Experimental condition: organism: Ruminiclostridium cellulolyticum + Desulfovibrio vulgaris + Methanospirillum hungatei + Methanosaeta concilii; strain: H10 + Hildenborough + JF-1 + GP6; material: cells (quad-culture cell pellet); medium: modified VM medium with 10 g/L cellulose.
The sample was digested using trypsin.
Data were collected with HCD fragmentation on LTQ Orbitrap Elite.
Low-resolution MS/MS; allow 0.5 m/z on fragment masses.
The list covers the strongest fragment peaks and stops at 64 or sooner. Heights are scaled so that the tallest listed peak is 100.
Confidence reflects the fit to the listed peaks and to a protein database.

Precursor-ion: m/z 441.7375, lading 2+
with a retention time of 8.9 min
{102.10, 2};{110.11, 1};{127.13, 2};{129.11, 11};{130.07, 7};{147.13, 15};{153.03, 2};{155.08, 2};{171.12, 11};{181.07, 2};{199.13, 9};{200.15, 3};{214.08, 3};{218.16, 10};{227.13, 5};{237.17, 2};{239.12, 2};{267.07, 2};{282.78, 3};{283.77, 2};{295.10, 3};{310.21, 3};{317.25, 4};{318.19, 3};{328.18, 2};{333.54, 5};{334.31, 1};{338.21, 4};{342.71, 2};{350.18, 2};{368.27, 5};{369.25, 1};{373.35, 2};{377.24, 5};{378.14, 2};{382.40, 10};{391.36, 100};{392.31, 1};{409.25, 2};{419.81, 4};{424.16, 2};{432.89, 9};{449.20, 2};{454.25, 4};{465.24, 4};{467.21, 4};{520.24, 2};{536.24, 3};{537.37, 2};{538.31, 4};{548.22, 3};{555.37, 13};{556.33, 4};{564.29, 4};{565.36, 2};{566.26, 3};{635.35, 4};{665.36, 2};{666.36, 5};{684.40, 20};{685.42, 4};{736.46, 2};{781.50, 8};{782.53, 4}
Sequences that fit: {"TPETHVAK": 0.99}
Explained intensity: 70%
Bond coverage: 7 of 7
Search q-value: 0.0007
Species: Ruminiclostridium cellulolyticum
Measured neutral mass: 881.460 Da
Annotated peaks: 147.13 = y(1) | 218.16 = y(2) | 317.25 = y(3) | 454.25 = y(4) | 555.37 = y(5) | 684.40 = y(6) | 342.71 = y(6)++ | 781.50 = y(7) | 391.36 = y(7)++ | 199.13 = b(2) | 328.18 = b(3) | 566.26 = b(5) | 665.36 = b(6) | 736.46 = b(7) | 129.11 = y(1)-H2O | 666.36 = y(6)-H2O | 382.40 = y(7)-H2O++ | 310.21 = b(3)-H2O | 548.22 = b(5)-H2O | 171.12 = a(2) | 432.89 = p-H2O++ | 110.11 = imm. H | 556.33 = y(5) isotope | 685.42 = y(6) isotope | 782.53 = y(7) isotope